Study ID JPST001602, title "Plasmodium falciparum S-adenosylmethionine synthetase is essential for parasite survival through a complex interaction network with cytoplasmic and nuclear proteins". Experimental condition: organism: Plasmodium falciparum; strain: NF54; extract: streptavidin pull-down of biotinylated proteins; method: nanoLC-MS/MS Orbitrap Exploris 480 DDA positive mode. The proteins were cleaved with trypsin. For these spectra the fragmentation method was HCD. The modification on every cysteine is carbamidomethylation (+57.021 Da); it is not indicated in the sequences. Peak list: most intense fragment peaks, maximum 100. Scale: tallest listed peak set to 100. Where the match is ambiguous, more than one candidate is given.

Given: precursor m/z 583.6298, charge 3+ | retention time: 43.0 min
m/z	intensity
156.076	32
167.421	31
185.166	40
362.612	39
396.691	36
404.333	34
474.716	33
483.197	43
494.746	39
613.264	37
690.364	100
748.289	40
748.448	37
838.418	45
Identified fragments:
- 690.364: y6
- 748.289: b8
Proposed sequence: CGDGTTGVVVLAAEMLR
ID confidence: 60%
Precursor neutral mass: 1747.868 Da